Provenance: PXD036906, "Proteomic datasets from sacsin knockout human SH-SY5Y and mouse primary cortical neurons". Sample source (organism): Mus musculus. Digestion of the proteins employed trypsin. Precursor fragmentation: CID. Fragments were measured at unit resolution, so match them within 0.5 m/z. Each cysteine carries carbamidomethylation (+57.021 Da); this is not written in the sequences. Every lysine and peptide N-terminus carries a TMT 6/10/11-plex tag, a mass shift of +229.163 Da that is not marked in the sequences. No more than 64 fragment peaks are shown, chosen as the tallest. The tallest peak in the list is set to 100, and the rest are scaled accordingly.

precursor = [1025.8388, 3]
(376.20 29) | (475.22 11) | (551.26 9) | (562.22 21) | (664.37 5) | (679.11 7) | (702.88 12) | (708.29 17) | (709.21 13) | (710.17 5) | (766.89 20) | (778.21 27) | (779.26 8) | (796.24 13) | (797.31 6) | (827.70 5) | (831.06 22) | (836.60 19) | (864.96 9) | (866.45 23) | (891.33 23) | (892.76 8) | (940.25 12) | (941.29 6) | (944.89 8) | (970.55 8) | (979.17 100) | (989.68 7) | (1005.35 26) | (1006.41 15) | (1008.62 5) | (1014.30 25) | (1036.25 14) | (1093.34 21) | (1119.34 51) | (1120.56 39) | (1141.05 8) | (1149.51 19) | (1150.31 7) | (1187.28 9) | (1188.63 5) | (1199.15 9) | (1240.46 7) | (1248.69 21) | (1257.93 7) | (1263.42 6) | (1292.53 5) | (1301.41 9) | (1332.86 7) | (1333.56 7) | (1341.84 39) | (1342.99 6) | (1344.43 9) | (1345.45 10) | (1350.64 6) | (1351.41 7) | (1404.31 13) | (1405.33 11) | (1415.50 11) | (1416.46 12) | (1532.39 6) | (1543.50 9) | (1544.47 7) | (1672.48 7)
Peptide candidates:
- SSFQVLNNPQAQQGCSCGSSFSVK: high, 99%
Modified residues: only the fixed ones; Taxon: Mus musculus; Observed mass: 3074.495 Da
Interpreted peaks: 376.20 is y1, 475.22 is y2, 562.22 is y3, 679.11 is b4, 702.88 is y11^2, 708.29 is b11^2, 709.21 is y4, 710.17 is y4 iso1, 766.89 is y12^2, 778.21 is b5, 796.24 is y5, 797.31 is y5 iso1, 831.06 is y13^2, 836.60 is b13^2, 864.96 is b14^2, 866.45 is y14^2, 891.33 is b6, 940.25 is y7, 941.29 is y7 iso1, 944.89 is b15^2, 979.17 is y16^2 or b16-H2O^2, 1005.35 is b7, 1006.41 is b7 iso1, 1036.25 is y17^2, 1093.34 is y18^2, 1119.34 is b8, 1149.51 is y19^2, 1187.28 is y9, 1199.15 is y20^2, 1263.42 is y21^2, 1301.41 is b22^2, 1341.84 is b23-H2O^2, 1344.43 is b10, 1350.64 is b23^2, 1404.31 is y11, 1405.33 is y11 iso1, 1415.50 is b11, 1416.46 is b11 iso1, 1532.39 is y12, 1543.50 is b12, 1544.47 is b12 iso1